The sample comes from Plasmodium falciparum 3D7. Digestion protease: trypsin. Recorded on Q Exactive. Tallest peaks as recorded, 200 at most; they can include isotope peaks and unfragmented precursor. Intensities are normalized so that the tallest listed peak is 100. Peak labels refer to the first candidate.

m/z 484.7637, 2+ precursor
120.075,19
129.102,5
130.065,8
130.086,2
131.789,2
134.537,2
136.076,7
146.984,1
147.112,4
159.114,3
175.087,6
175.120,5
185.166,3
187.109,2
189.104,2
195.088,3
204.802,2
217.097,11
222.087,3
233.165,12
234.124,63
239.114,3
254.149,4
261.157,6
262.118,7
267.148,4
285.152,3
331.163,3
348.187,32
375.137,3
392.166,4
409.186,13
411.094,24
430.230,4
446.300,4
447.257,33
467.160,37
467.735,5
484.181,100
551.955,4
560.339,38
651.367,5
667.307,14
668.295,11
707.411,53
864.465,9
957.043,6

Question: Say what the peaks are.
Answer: 234.124 [a2] | 707.411 [y6] | 560.339 [y5] | 447.257 [y4] | 348.187 [y3] | 409.186 [b3] | 233.165 [FI-CO internal] | 262.118 [b2] | 261.157 [FI internal] | 129.102 [y1-H2O] | 147.112 [y1] | 430.230 [y4-NH3] | 331.163 [y3-NH3] | 130.086 [y1-NH3]

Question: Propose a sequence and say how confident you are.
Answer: NFFIVNSK (confidence 0.99)

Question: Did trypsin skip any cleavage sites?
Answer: Zero missed sites.